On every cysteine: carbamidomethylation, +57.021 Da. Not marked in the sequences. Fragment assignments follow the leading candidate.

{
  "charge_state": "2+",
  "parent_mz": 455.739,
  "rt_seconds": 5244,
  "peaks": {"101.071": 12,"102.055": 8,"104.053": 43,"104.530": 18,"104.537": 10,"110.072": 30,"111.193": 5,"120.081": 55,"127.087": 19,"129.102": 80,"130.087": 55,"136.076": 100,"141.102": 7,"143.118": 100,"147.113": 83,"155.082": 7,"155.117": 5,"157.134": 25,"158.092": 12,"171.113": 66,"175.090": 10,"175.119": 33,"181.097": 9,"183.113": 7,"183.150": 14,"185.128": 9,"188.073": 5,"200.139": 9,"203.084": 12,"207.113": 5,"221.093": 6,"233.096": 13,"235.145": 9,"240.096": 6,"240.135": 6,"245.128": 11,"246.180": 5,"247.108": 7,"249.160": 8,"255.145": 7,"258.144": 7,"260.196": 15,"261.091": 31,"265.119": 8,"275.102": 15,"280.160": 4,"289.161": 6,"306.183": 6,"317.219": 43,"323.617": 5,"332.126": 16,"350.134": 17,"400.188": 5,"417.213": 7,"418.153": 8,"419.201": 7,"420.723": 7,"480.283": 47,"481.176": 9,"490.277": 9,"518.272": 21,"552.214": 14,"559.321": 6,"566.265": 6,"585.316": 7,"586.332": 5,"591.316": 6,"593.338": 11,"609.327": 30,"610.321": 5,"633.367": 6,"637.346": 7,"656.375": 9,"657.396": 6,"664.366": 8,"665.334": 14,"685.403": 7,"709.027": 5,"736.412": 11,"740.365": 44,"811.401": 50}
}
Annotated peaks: y1 +K = 147.113 | y2 +I = 260.196 | y3 +G = 317.219 | y4 +Y = 480.283 | y5 +E = 609.327 | y6 +M = 740.365 | y7 +A = 811.401 | b2 +VA = 171.113 | y1-H2O = 129.102 | y1-NH3 = 130.087 | y5-H2O = 591.316 | a2 = 143.118 | int(AM-CO) = 175.090 | int(AM) = 203.084 | int(YG) = 221.093 | int(ME-CO) = 233.096 | int(ME) = 261.091 | int(AME) = 332.126 | int(EYG) = 350.134 | int(MEYG) = 481.176 | immonium E = 102.055 | immonium M = 104.053 | immonium Y = 136.076
What it could be: {"VAMEYGIK": 0.99}
Modifications: none | Molecular formula: C41H67N9O12S | Theoretical neutral mass: 909.4630 Da | Intensity explained: 60% | From protein: Small ribosomal subunit protein uS11 (rpsK, Q7WR99) | Organism: Bordetella bronchiseptica | Order not fixed by the main ion series: none

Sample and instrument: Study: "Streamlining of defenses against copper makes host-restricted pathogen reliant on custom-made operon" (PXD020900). The material is from Bordetella bronchiseptica. Experimental condition: material: cells; medium: Stainer-Scholte medium. enzyme=trypsin. Instrument = Q Exactive.